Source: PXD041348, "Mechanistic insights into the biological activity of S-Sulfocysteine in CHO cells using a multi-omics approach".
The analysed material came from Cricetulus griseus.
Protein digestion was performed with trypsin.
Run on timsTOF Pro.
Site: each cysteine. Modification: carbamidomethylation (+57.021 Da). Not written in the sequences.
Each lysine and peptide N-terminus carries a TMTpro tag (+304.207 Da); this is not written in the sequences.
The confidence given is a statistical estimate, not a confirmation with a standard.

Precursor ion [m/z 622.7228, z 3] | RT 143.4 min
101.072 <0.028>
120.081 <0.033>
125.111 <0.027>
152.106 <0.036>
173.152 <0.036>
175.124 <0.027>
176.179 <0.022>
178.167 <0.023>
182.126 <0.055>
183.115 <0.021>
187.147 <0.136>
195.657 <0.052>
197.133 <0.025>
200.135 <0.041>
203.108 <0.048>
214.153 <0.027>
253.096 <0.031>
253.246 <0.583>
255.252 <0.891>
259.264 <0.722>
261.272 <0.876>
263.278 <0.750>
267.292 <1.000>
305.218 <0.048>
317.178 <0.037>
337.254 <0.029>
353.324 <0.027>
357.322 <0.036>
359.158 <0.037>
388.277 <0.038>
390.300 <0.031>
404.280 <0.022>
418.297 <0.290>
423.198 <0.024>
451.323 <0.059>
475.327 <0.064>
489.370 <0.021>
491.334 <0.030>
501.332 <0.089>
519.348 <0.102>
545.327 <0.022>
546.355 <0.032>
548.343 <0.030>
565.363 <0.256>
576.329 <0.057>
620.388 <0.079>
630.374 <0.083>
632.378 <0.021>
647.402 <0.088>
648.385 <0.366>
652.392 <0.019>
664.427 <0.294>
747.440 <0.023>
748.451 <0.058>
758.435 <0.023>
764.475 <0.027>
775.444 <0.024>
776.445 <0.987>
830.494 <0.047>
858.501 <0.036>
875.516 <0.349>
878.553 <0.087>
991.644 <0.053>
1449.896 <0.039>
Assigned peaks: immonium Q (101.07), internal-TEQ (359.16), a1 (390.30), b1 (418.30), y1 (451.32), b2-H2O (501.33), b2 (519.35), y2-NH3 (548.34), y2 (565.36), a3 (620.39), b3-H2O (630.37), y3-NH3 (647.40), b3 (648.39), y3 (664.43), a4 (748.45), b4-H2O (758.44), b4 (776.45), b5-NH3 (858.50), b5 (875.52), y5 (878.55), y6 (991.64)
Best candidate: ITEQVLTLVNK (high, 99%)
PTMs: only the fixed ones; Molecular formula: C72[13C]14H150N16[15N]4O24; Calculated mass: 1865.1483 Da; Cleavages seen: 9 of 10; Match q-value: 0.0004; Protein: Dolichyl-diphosphooligosaccharide--protein glycosyltransferase subunit 1 (Rpn1, G3HID0); Protein positions: 480-490; Precursor neutral mass: 1865.147 Da; Specificity: one end was not made by the enzyme